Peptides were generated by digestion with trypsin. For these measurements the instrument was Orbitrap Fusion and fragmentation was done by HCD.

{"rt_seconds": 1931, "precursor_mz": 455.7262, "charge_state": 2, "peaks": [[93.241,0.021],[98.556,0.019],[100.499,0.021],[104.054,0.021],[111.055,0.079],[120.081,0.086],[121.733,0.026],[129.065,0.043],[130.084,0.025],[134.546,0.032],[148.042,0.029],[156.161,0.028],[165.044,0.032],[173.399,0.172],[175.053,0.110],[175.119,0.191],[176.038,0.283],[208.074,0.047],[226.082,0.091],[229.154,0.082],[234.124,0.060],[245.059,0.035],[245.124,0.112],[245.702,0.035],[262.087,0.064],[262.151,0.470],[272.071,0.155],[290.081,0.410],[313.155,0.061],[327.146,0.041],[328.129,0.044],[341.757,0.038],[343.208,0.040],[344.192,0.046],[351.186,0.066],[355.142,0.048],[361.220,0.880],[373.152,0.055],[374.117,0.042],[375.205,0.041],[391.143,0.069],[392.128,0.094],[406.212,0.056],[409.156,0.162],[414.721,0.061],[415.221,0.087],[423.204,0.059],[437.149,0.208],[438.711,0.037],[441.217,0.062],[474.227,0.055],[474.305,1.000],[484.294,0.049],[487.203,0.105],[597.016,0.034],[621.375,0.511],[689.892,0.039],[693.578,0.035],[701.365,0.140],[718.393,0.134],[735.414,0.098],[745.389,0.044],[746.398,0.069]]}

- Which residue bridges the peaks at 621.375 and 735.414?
  Between the peaks lies a gap of 114.039, matching asparagine (N), for which the residue mass is 114.043.

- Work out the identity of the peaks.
  175.119: y1 +R | 262.151: y2 +S | 361.220: y3 +V | 474.305: y4 +L | 621.375: y5 +F | 735.414: y6 +N | 176.038: b1 +(fo)-M(ox) | 290.081: b2 +N | 437.149: b3 +F | 245.124: y2-17 | 343.208: y3-18 | 344.192: y3-17 | 718.393: y6-17 | 226.082: b2-64 | 272.071: b2-18 | 373.152: b3-64 | 148.042: a1 | 262.087: a2 | 409.156: a3 | 375.205: int NFL | 104.054: imm M | 120.081: imm F

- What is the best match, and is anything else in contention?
  (fo)-M(ox)NFLVSR 0.90

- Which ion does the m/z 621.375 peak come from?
  m/z 621.375 is identified as y5, representing the last 5 residues (FLVSR), charge 1+.

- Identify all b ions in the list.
  b1, b2 and b3.

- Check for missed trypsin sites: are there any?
  No.